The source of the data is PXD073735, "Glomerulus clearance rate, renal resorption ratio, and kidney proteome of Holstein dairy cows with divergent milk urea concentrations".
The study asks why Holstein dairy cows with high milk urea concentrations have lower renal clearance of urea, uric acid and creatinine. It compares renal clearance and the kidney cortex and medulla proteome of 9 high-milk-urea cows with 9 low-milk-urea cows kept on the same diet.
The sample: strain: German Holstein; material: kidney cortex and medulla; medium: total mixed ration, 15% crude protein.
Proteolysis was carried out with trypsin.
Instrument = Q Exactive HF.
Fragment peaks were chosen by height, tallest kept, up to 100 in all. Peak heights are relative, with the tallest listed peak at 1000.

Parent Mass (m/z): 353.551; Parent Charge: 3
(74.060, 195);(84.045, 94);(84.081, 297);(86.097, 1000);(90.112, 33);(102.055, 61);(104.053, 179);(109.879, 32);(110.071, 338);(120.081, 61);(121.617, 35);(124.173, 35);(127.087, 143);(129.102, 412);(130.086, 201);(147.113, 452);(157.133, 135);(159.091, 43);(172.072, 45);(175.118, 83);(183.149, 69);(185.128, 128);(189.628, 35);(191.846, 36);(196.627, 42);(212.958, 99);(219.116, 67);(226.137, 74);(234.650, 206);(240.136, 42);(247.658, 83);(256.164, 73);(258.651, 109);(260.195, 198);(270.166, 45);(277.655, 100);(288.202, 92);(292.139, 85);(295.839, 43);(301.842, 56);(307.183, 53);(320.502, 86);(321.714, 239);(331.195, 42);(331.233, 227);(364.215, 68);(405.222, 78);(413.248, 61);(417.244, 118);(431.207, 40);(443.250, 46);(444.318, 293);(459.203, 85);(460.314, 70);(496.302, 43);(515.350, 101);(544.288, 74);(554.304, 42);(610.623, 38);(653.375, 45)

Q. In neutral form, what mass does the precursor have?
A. Multiplying (m/z − 1.00728) by 3 gives a neutral mass of 1057.631 Da.

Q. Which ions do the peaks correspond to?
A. y1 at 147.11, y1++ at 74.06, y2 at 260.20, y3 at 331.23, y4 at 444.32, y5 at 515.35, b4 at 413.25, b5 at 544.29, y1-H2O at 129.10, y1-NH3 at 130.09, internal-AL-CO at 157.13, internal-GN at 172.07, internal-AL at 185.13, internal-ALA at 256.16, internal-KGNM at 431.21, immonium K-NH3 at 84.08, immonium L/I at 86.10, immonium M at 104.05

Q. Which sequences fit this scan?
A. IKGNMALAIK
Confidence: very high

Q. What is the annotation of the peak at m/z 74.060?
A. The ion observed at m/z 74.060 is y1++. It represents the last residue (K), charge 2+.

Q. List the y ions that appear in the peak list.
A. y1, y2, y3, y4 and y5.

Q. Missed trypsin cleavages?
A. 1; cleavage was missed after K2.